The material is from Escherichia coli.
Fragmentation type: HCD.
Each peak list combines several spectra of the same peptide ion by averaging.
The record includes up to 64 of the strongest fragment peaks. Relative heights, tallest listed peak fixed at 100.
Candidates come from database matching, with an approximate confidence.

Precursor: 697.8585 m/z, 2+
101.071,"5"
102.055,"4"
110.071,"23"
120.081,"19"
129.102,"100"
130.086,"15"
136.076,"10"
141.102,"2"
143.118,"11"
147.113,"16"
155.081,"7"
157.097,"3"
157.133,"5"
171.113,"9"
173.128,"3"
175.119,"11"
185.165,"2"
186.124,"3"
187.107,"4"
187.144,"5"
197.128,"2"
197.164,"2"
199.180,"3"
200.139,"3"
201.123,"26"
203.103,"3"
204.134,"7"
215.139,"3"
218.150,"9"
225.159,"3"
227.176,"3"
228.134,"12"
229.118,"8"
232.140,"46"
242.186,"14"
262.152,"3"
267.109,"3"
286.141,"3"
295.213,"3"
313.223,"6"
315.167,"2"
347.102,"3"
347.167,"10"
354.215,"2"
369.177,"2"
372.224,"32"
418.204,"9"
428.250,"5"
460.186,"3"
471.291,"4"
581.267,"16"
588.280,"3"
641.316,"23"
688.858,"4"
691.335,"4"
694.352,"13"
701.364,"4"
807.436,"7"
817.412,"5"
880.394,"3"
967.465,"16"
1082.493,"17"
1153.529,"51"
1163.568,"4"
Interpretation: LKADC(cam)LLYAN(deam)GR (very high)
Explained intensity: 45%
Bond coverage: 11 of 11
Residues the ladder does not order: none
Peak labels: imm Y 136.076 | y1 175.119 | int. LL-28 199.180 | int. KA 200.139 | b2-17 225.159 | int. LL 227.176 | y2 232.140 | b2 242.186 | b3-18 295.213 | b3 313.223 | int. KAD 315.167 | int. ADC(cam) 347.102 | y3 347.167 | y4 418.204 | b4 428.250 | int. ADC(cam)L 460.186 | y5 581.267 | b5 588.280 | y11^2 641.316 | precursor-18^2 688.858 | y6 694.352 | b6 701.364 | y7 807.436 | y8 967.465 | y9 1082.493 | y10 1153.529 | b10 1163.568